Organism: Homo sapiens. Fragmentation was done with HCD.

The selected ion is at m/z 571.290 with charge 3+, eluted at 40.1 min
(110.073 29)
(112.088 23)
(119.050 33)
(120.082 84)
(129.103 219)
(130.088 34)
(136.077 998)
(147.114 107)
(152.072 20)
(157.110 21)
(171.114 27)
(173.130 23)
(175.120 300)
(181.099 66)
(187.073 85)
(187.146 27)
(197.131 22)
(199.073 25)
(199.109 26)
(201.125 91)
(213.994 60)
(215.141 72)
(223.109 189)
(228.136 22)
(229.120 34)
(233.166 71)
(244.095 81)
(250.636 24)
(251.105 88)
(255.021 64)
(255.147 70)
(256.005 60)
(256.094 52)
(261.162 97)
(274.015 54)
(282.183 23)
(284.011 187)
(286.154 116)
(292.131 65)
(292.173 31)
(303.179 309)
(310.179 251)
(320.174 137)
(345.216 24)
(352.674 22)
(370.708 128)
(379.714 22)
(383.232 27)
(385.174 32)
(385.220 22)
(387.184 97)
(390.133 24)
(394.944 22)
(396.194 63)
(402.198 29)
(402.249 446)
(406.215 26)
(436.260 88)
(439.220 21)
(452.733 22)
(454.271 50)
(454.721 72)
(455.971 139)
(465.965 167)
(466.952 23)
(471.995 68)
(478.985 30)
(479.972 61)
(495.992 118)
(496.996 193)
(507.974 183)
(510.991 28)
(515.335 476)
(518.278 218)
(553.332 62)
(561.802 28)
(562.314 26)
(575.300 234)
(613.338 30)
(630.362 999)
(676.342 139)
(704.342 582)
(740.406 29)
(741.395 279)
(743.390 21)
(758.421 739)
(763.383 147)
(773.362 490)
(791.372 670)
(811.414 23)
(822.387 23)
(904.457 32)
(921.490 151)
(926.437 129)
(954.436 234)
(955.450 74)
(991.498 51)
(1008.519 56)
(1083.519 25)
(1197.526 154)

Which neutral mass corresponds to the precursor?
Applying (m/z − 1.00728) × 3 yields 1710.848 Da.

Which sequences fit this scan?
RYPTGESYQDLVQR (almost certain, 99%)

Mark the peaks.
- 112.088: imm R-17
- 136.077: imm Y
- 157.110: y1-18
- 171.114: int. PT-28
- 175.120: y1
- 181.099: int. PT-18
- 187.073: int. GE
- 199.109: int. PT
- 201.125: int. DL-28
- 223.109: int. SY-28
- 228.136: int. VQ
- 229.120: int. DL
- 244.095: int. QD
- 250.636: b4-18^2+
- 251.105: int. SY
- 286.154: y2-17
- 292.131: int. YQ
- 303.179: y2
- 320.174: b2
- 352.674: b6^2+
- 370.708: y6-18^2+
- 379.714: y6^2+
- 385.174: int. PTGE
- 385.220: y3-17
- 387.184: b7-18^2+
- 396.194: b7^2+
- 402.249: y3
- 452.733: y7-17^2+
- 515.335: y4
- 518.278: b4
- 575.300: b5
- 613.338: y5-17
- 630.362: y5
- 676.342: a6
- 704.342: b6
- 740.406: y6-18
- 741.395: y6-17
- 758.421: y6
- 763.383: a7
- 773.362: b7-18
- 791.372: b7
- 904.457: y7-17
- 921.490: y7
- 954.436: b8
- 991.498: y8-17
- 1008.519: y8
- 1197.526: b10

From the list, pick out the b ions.
b2, b4, b5, b6, b7, b8 and b10.

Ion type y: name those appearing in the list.
y1, y2, y3, y4, y5, y6, y7 and y8.

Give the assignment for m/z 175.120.
m/z 175.120 = y1; the last residue (R), charge 1+.